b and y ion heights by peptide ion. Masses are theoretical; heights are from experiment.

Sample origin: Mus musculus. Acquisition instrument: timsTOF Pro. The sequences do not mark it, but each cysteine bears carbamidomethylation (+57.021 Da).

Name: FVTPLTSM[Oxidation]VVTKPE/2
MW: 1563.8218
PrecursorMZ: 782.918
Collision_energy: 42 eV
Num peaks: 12
348.19 64 b3
373.21 55 y3
474.26 72 y4
558.33 100 b5
573.32 99 y5
659.38 27 b6
672.39 53 y6
746.41 29 b7
819.43 11 y7
906.46 66 y8
992.51 60 b9
1007.51 42 y9

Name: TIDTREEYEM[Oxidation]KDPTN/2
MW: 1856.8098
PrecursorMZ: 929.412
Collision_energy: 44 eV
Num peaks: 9
331.16 79 y3
446.19 49 y4
574.28 100 y5
716.36 30 b6
721.32 38 y6
845.40 37 b7
850.36 49 y7
1008.46 33 b8
1013.42 52 y8

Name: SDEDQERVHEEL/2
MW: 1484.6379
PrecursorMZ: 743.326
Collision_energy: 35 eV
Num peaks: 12
332.11 72 b3
390.19 70 y3
447.14 37 b4
527.25 100 y4
575.19 79 b5
626.31 48 y5
782.42 10 y6
860.34 56 b7
911.46 46 y7
959.41 68 b8
1039.52 39 y8
1096.47 22 b9

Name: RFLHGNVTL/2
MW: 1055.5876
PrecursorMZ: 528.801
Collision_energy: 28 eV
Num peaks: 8
304.18 57 b2
417.26 59 b3
554.32 100 b4
611.34 66 b5
640.34 43 y6
725.38 71 b6
824.45 49 b7
925.50 40 b8

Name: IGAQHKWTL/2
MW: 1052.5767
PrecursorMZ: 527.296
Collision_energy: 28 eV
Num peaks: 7
507.27 93 b5
547.32 77 y4
635.36 66 b6
684.38 100 y5
812.44 81 y6
821.44 44 b7
940.50 74 y8

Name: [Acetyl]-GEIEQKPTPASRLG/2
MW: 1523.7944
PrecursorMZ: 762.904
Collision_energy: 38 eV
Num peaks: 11
342.17 59 b3
471.21 42 b4
503.29 28 y5
599.27 57 b5
600.35 91 y6
701.39 66 y7
727.36 46 b6
798.45 100 y8
824.41 72 b7
926.54 58 y9
1054.60 58 y10

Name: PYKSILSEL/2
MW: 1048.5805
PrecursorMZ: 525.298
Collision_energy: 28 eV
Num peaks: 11
348.18 49 y3
389.22 53 b3
461.26 57 y4
476.25 87 b4
589.33 92 b5
661.38 60 y6
702.42 97 b6
789.45 71 b7
789.47 75 y7
918.49 100 b8
952.53 59 y8

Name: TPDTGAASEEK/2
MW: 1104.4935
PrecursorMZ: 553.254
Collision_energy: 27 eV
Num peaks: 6
563.27 31 y5
691.33 100 y7
792.37 33 y8
830.35 70 b9
907.40 67 y9
1004.45 53 y10

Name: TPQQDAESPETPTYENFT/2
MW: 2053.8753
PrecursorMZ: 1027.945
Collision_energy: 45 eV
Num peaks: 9
381.18 66 y3
570.25 59 b5
673.28 44 y5
770.33 18 b7
774.33 56 y6
857.36 100 b8
871.38 28 y7
972.43 28 y8
1083.46 43 b10

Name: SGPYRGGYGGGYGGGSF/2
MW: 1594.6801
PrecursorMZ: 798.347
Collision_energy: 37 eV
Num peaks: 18
310.14 32 y3
367.16 36 y4
405.18 20 b4
424.18 100 y5
561.28 20 b5
587.25 39 y6
618.30 22 b6
644.27 11 y7
675.32 48 b7
701.29 71 y8
758.31 41 y9
838.38 36 b8
895.41 30 b9
921.37 25 y10
952.43 38 b10
978.40 26 y11
1009.45 22 b11
1035.42 20 y12

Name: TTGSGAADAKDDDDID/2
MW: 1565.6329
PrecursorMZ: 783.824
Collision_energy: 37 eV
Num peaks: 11
362.16 59 y3
475.21 69 b6
477.18 66 y4
546.25 100 b7
661.28 34 b8
732.32 70 b9
835.33 59 y7
906.37 61 y8
975.44 66 b11
1021.40 61 y9
1092.43 63 y10

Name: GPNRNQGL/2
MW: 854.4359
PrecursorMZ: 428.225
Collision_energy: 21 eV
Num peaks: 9
317.18 45 y3
425.23 49 b4
431.22 54 y4
539.27 79 b5
587.33 46 y5
667.33 91 b6
701.37 100 y6
724.35 50 b7
798.42 23 y7

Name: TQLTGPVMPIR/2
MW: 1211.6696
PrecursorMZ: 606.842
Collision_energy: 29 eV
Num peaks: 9
343.20 46 b3
385.26 61 y3
501.27 57 b5
516.30 72 y4
598.32 100 b6
712.42 52 y6
769.44 20 y7
870.49 49 y8
983.57 24 y9